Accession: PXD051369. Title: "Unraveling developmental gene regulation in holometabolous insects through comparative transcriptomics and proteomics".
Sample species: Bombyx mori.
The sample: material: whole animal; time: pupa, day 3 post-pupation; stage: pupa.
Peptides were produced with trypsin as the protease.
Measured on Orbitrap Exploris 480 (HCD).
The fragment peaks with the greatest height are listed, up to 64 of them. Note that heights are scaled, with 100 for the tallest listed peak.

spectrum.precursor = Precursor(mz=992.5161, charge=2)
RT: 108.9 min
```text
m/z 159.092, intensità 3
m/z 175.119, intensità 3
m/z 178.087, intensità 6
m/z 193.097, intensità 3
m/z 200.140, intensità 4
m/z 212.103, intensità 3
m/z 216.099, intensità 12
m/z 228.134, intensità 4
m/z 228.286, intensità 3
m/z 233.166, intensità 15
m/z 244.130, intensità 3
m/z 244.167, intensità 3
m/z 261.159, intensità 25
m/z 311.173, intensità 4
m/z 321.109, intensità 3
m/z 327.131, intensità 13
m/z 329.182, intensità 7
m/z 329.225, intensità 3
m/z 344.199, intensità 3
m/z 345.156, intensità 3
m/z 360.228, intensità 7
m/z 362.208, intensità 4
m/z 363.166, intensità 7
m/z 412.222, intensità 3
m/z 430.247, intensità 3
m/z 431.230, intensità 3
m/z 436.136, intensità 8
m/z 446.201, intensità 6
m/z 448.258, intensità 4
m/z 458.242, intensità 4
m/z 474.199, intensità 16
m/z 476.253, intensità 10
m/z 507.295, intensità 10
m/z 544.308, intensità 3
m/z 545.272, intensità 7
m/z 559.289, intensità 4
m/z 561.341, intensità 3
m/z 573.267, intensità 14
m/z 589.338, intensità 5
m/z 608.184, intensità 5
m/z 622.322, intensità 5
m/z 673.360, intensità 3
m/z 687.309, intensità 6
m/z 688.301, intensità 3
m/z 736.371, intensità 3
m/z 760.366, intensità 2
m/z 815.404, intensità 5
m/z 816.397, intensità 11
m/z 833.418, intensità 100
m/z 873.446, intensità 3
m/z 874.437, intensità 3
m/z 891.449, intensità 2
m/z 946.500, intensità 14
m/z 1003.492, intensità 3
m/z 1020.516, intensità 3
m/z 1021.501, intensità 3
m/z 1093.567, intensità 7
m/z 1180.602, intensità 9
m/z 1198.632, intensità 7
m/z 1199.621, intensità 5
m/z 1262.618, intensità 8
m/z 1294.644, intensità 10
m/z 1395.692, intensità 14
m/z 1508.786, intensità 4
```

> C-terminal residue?
Lysine (K)

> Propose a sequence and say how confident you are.
  IFTNLTNSFIPNDFVNK - 99%

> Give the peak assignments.
- 200.140: internal-NL-CO
- 212.103: internal-PN
- 216.099: internal-TN
- 228.134: internal-NL
- 233.166: a2
- 244.130: y2-NH3
- 261.159: b2
- 311.173: internal-TNL-H2O
- 327.131: internal-PND
- 329.182: internal-TNL
- 344.199: b3-H2O
- 345.156: internal-FTN-H2O
- 360.228: y3
- 362.208: b3
- 363.166: internal-FTN
- 448.258: a4
- 458.242: b4-H2O
- 474.199: internal-PNDF
- 476.253: b4
- 507.295: y4
- 561.341: a5
- 573.267: internal-PNDFV
- 589.338: b5
- 622.322: y5
- 673.360: b6-NH3
- 687.309: internal-PNDFVN
- 736.371: y6
- 815.404: y7-H2O
- 816.397: y7-NH3
- 833.418: y7
- 873.446: b8-H2O
- 874.437: b8-NH3
- 891.449: b8
- 946.500: y8
- 1020.516: b9-H2O
- 1021.501: b9-NH3
- 1093.567: y9
- 1180.602: y10
- 1294.644: y11
- 1395.692: y12
- 1508.786: y13

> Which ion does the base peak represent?
At m/z 833.418: y7, corresponding to the last 7 residues (PNDFVNK), charge 1+.

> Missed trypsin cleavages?
No missed cleavages.

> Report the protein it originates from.
L-dopachrome isomerase (101743564, A0A8R1WPC1), residues 6 to 22.